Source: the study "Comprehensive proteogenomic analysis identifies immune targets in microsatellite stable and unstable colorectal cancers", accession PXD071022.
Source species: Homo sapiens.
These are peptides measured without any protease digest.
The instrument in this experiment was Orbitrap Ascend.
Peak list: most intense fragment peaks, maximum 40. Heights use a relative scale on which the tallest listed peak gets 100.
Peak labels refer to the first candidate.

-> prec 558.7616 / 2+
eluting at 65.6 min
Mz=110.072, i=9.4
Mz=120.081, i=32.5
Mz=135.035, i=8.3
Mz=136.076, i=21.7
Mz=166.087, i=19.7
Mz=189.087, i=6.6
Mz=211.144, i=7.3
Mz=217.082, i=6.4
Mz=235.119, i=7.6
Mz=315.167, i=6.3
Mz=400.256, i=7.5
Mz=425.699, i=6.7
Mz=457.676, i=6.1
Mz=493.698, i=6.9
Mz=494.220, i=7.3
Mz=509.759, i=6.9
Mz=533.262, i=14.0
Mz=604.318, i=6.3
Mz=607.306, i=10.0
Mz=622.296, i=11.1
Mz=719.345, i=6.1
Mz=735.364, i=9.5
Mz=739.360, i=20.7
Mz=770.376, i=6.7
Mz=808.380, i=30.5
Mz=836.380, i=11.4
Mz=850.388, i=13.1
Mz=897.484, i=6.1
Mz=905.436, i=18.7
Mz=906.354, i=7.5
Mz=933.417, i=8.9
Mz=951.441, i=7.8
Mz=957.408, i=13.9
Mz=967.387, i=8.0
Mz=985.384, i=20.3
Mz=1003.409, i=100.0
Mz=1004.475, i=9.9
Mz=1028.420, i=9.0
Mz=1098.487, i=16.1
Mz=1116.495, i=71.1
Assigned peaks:
166.087 y1
494.220 b4
607.306 b5
735.364 b6
850.388 b7
425.699 b7²⁺
951.441 b8
604.318 int(PHQLQ)
719.345 int(PHQLQD)
110.072 H immonium
120.081 F immonium
Sequences that fit:
- MPHQLQDTF (0.99)
Chemical formula: C49H73N13O15S
Theoretical neutral mass: 1115.5070 Da
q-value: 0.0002
Stretches of unproven order: M1-Q4